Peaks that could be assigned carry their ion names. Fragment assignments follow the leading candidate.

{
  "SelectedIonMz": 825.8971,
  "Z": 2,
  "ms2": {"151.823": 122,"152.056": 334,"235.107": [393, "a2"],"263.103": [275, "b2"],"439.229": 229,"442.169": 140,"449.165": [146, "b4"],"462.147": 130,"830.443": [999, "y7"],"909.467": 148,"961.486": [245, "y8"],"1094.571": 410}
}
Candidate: DFADQLMPLVNMEK
Confidence: strong
Could also be: nothing close
Modified residues: none; Formula: C72H115N17O23S2; Theoretical neutral mass: 1649.7793 Da; Precursor mass error: +0.2 ppm; Explained intensity: 58%; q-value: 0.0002; From protein: Mediator of RNA polymerase II transcription subunit 18 (mdt-18, Q966M5); Protein positions: 203-216; Taxon: Caenorhabditis elegans; Order taken from the database: D1-F2, A3-D4, Q5-L6, P8-K14

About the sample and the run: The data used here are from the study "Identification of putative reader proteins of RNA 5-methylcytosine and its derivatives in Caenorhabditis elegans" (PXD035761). The origin of the sample is Caenorhabditis elegans. Sample conditions: material: whole worm lysate, RNA bait pulldown; time: gravid adult; medium: NGM plates with E. coli HB101. Digested with trypsin. Instrument for these spectra: Q Exactive. The software merged each recognised isotope cluster into one peak at charge 1.